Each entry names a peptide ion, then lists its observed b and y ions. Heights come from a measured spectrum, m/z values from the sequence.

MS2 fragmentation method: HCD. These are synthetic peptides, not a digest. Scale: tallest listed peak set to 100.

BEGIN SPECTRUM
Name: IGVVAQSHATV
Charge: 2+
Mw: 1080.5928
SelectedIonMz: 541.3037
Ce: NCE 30
MZ	relative abundance [%]	assignment
118.086	4	y(1)
171.113	47	b(2)
219.134	10	y(2)
270.181	90	b(3)
290.171	1	y(3)
357.182	2	y(7)^2+
369.250	14	b(4)
396.722	2	b(8)^2+
406.717	6	y(8)^2+
427.230	15	y(4)
432.240	4	b(9)^2+
440.287	4	b(5)
456.251	5	y(9)^2+
482.764	7	b(10)^2+
514.262	22	y(5)
642.321	23	y(6)
713.358	100	y(7)
792.436	2	b(8)
812.426	78	y(8)
863.473	5	b(9)
911.495	14	y(9)
964.521	2	b(10)
968.516	47	y(10)
END SPECTRUM

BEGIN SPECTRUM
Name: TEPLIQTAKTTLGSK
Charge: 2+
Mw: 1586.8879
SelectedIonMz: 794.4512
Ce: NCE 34
MZ	relative abundance [%]	assignment
147.113	40	y(1)
231.098	42	b(2)
234.145	13	y(2)
291.166	24	y(3)
328.150	25	b(3)
404.250	17	y(4)
441.234	16	b(4)
505.298	10	y(5)
554.318	9	b(5)
574.338	25	y(11)^2+
606.346	21	y(6)
679.406	100	y(13)^2+
734.441	20	y(7)
805.478	25	y(8)
906.525	54	y(9)
1034.584	73	y(10)
1147.668	35	y(11)
1357.805	14	y(13)
END SPECTRUM

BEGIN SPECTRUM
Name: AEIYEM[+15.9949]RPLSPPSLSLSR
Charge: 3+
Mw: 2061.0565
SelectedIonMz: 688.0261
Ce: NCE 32
MZ	relative abundance [%]	assignment
175.119	7	y(1)
201.087	84	b(2)
314.171	19	b(3)
375.235	2	y(3)
380.222	15	y(7)^2+
428.748	70	y(8)^2+
462.267	9	y(4)
472.264	2	y(9)^2+
477.234	2	b(4)
575.351	6	y(5)
603.795	5	b(10)^2+
655.383	12	y(12)^2+
662.383	15	y(6)
700.848	1	b(12)^2+
728.901	26	y(13)^2+
759.436	53	y(7)
793.422	47	y(14)^2+
856.489	35	y(8)
874.954	100	y(15)^2+
909.413	3	b(7)
931.496	47	y(16)^2+
943.521	12	y(9)
996.017	2	y(17)^2+
1153.658	13	y(11)
1206.582	13	b(10)
END SPECTRUM

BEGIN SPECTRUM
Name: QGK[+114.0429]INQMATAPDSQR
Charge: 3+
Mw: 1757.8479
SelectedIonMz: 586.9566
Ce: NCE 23
MZ	relative abundance [%]	assignment
186.087	1	b(2)
301.648	22	y(5)^2+
337.167	5	y(6)^2+
387.691	3	y(7)^2+
390.210	4	y(3)
392.209	5	b(6)^2+
423.209	2	y(8)^2+
428.225	2	b(3)
457.729	9	b(7)^2+
488.729	1	y(9)^2+
493.248	10	b(8)^2+
505.237	4	y(4)
541.309	3	b(4)
543.772	8	b(9)^2+
552.759	2	y(10)^2+
579.290	11	b(10)^2+
602.289	100	y(5)
655.352	2	b(5)
673.326	24	y(6)
774.374	51	y(7)
783.411	5	b(6)
787.391	2	y(13)^2+
792.875	1	b(14)^2+
845.411	30	y(8)
914.451	2	b(7)
976.452	5	y(9)
985.488	3	b(8)
1157.573	1	b(10)
END SPECTRUM

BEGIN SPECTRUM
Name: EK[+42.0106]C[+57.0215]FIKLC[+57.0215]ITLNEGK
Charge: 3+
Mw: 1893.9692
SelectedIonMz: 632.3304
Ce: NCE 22
MZ	relative abundance [%]	assignment
147.113	3	y(1)
204.134	3	y(2)
300.155	9	b(2)
331.179	5	y(6)^2+
387.721	4	y(7)^2+
447.220	7	y(4)
460.186	1	b(3)
467.737	5	y(8)^2+
481.262	1	b(7)^2+
524.279	5	y(9)^2+
560.304	11	y(5)
561.278	4	b(8)^2+
588.326	53	y(10)^2+
617.820	1	b(9)^2+
644.868	22	y(11)^2+
661.352	30	y(6)
718.403	40	y(12)^2+
720.339	4	b(5)
774.436	18	y(7)
798.418	100	y(13)^2+
846.428	1	b(13)^2+
934.466	11	y(8)
1047.550	3	y(9)
END SPECTRUM

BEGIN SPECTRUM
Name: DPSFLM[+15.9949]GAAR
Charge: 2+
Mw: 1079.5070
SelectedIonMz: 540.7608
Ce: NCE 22
MZ	relative abundance [%]	assignment
175.119	9	y(1)
213.087	28	b(2)
246.156	13	y(2)
300.119	40	b(3)
317.193	4	y(3)
317.671	9	y(6)^2+
374.215	39	y(4)
391.205	6	y(7)^2+
434.721	44	y(8)^2+
447.187	22	b(4)
483.247	59	y(9)^2+
521.250	64	y(5)
560.271	30	b(5)
634.334	100	y(6)
707.307	16	b(6)
764.328	2	b(7)
781.403	40	y(7)
835.365	6	b(8)
868.435	37	y(8)
906.403	5	b(9)
END SPECTRUM

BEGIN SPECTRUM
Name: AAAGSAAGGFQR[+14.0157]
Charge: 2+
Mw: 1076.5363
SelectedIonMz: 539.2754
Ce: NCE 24
MZ	relative abundance [%]	assignment
143.081	19	b(2)
189.135	5	y(1)
214.119	14	b(3)
271.140	10	b(4)
317.193	3	y(2)
358.172	24	b(5)
404.209	3	y(8)^2+
429.209	24	b(6)
432.720	8	y(9)^2+
464.262	2	y(3)
468.238	36	y(10)^2+
500.246	19	b(7)
503.757	6	y(11)^2+
521.283	23	y(4)
557.268	3	b(8)
578.305	99	y(5)
649.342	100	y(6)
720.379	60	y(7)
807.411	29	y(8)
864.432	43	y(9)
935.469	17	y(10)
END SPECTRUM

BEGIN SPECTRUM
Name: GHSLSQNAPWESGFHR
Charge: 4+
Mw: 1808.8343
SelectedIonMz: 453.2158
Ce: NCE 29
MZ	relative abundance [%]	assignment
175.119	17	y(1)
195.088	16	b(2)
241.622	1	b(5)^2+
258.638	1	y(4)^2+
282.120	13	b(3)
302.154	5	y(5)^2+
305.651	2	b(6)^2+
312.178	8	y(2)
339.163	27	y(8)^3+
362.672	13	b(7)^2+
366.675	5	y(6)^2+
395.204	13	b(4)
398.191	8	b(8)^2+
459.246	4	y(3)
459.714	19	y(7)^2+
482.236	17	b(5)
508.241	100	y(8)^2+
516.268	15	y(4)
543.759	5	y(9)^2+
603.300	59	y(5)
610.294	27	b(6)
708.326	2	y(12)^2+
724.337	30	b(7)
732.342	84	y(6)
795.374	3	b(8)
918.422	48	y(7)
1015.474	5	y(8)
END SPECTRUM

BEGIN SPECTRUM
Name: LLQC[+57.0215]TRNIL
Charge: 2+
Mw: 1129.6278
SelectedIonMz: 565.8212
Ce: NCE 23
MZ	relative abundance [%]	assignment
132.102	7	y(1)
227.175	46	b(2)
245.186	6	y(2)
355.234	22	b(3)
359.229	2	y(3)
386.710	1	b(6)^2+
443.732	91	b(7)^2+
452.737	95	y(7)^2+
500.274	91	b(8)^2+
509.279	25	y(8)^2+
515.265	4	b(4)
515.330	8	y(4)
616.378	17	y(5)
772.413	8	b(6)
776.408	66	y(6)
886.456	39	b(7)
904.467	100	y(7)
999.540	9	b(8)
1017.551	10	y(8)
END SPECTRUM

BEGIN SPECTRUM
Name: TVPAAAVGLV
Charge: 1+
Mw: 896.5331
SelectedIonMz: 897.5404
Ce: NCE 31
MZ	relative abundance [%]	assignment
201.123	14	b(2)
231.170	7	y(2)
288.192	17	y(3)
298.176	10	b(3)
387.260	7	y(4)
440.250	19	b(5)
511.287	98	b(6)
610.356	21	b(7)
667.377	19	b(8)
697.424	100	y(8)
780.461	10	b(9)
END SPECTRUM

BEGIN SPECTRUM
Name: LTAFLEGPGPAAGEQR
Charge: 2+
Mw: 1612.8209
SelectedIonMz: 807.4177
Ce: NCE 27
MZ	relative abundance [%]	assignment
175.119	3	y(1)
215.139	4	b(2)
286.176	8	b(3)
303.178	6	y(2)
433.245	20	b(4)
441.725	4	y(9)^2+
470.236	6	y(10)^2+
489.242	12	y(4)
534.757	3	y(11)^2+
546.329	7	b(5)
560.279	8	y(5)
591.299	7	y(12)^2+
664.833	7	y(13)^2+
675.371	8	b(6)
700.352	3	y(14)^2+
728.369	14	y(7)
732.393	6	b(7)
785.390	6	y(8)
882.443	73	y(9)
886.467	2	b(9)
939.464	100	y(10)
1054.557	2	b(11)
1068.507	62	y(11)
1125.594	2	b(12)
1181.591	29	y(12)
1182.615	8	b(13)
1328.659	9	y(13)
1399.696	4	y(14)
END SPECTRUM